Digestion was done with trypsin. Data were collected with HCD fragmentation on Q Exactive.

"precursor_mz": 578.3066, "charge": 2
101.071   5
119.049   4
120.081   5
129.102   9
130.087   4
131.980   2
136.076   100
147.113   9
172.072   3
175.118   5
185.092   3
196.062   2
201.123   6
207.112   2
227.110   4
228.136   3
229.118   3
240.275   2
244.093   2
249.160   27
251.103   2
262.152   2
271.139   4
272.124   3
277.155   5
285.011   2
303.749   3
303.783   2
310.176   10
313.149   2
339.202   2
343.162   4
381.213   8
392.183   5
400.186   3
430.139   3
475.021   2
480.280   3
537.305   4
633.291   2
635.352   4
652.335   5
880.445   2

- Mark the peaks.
  129.102 is y1-H2O+; 130.087 is y1-NH3+; 136.076 is immonium Y; 147.113 is y1+; 172.072 is internal NG; 201.123 is internal LD-CO; 228.136 is internal IN; 229.118 is internal LD; 249.160 is a2+; 271.139 is internal NGV; 277.155 is b2+; 310.176 is y2+; 343.162 is internal DIN; 381.213 is y3+; 392.183 is b3+; 480.280 is y4+; 537.305 is y5+

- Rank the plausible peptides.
  YLDINGVAYK
Chance of being right: 99%
Could also be: nothing close

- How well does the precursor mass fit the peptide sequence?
  Since the calculated m/z is 578.3059, the error works out to +1.3 ppm.

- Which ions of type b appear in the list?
  b2 and b3.